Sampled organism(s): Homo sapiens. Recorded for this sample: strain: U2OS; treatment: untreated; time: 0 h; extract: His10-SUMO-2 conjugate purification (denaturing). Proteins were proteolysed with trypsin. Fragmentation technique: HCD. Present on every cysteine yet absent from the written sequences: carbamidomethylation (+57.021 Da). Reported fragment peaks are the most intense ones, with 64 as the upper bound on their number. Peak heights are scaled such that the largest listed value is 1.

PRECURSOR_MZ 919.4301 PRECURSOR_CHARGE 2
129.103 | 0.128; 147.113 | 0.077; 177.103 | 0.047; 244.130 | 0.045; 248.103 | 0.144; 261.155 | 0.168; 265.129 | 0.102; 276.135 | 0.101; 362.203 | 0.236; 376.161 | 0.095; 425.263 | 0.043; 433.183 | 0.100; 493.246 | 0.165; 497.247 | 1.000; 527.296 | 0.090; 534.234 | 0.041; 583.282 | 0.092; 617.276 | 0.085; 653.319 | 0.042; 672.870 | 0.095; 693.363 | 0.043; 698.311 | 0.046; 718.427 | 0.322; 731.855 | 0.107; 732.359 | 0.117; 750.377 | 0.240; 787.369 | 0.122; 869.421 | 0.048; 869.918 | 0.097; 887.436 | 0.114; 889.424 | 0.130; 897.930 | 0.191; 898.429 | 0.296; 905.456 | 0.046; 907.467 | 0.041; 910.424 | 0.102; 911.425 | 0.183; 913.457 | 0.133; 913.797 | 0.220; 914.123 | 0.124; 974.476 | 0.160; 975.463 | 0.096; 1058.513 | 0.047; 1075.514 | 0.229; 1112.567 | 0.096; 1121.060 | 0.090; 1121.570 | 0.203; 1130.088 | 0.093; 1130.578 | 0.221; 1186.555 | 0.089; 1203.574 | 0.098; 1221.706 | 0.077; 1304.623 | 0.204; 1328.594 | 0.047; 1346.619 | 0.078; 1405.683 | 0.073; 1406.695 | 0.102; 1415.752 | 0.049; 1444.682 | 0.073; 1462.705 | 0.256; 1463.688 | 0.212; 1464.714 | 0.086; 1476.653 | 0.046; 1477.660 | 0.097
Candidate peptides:
  [Carbamyl]-GFQGTTQTSHGSLMTNK (prob. 99%)
Modified residues: carbamylation on the N-terminus; Share of listed intensity explained: 44%; Backbone bonds with an ion: 15 of 16; From protein: Terminal nucleotidyltransferase 4B (TENT4B, Q8NDF8); Residues: 527-543; Species: Homo sapiens
Annotation:
129.103 | 0.128 y1-H2O; 147.113 | 0.077 y1; 177.103 | 0.047 ?; 244.130 | 0.045 y2-NH3; 248.103 | 0.144 b2; 261.155 | 0.168 y2; 265.129 | 0.102 ?; 276.135 | 0.101 ?; 362.203 | 0.236 y3; 376.161 | 0.095 b3; 425.263 | 0.043 ?; 433.183 | 0.100 b4; 493.246 | 0.165 y4; 497.247 | 1.000 ?; 527.296 | 0.090 ?; 534.234 | 0.041 b5; 583.282 | 0.092 ?; 617.276 | 0.085 b6-H2O; 653.319 | 0.042 ?; 672.870 | 0.095 ?; 693.363 | 0.043 y6; 698.311 | 0.046 ?; 718.427 | 0.322 ?; 731.855 | 0.107 y14 2+; 732.359 | 0.117 y7-H2O; 750.377 | 0.240 y7; 787.369 | 0.122 y15-NH3 2+; 869.421 | 0.048 y16 2+; 869.918 | 0.097 y16 2+ isotope; 887.436 | 0.114 y8; 889.424 | 0.130 ?; 897.930 | 0.191 ?; 898.429 | 0.296 ?; 905.456 | 0.046 ?; 907.467 | 0.041 ?; 910.424 | 0.102 precursor-H2O 2+; 911.425 | 0.183 ?; 913.457 | 0.133 ?; 913.797 | 0.220 ?; 914.123 | 0.124 ?; 974.476 | 0.160 y9; 975.463 | 0.096 ?; 1058.513 | 0.047 y10-NH3; 1075.514 | 0.229 y10; 1112.567 | 0.096 ?; 1121.060 | 0.090 ?; 1121.570 | 0.203 ?; 1130.088 | 0.093 ?; 1130.578 | 0.221 ?; 1186.555 | 0.089 y11-NH3; 1203.574 | 0.098 y11; 1221.706 | 0.077 ?; 1304.623 | 0.204 y12; 1328.594 | 0.047 b13-NH3; 1346.619 | 0.078 ?; 1405.683 | 0.073 y13; 1406.695 | 0.102 y13 isotope; 1415.752 | 0.049 ?; 1444.682 | 0.073 y14-H2O; 1462.705 | 0.256 y14; 1463.688 | 0.212 ?; 1464.714 | 0.086 ?; 1476.653 | 0.046 b14; 1477.660 | 0.097 ?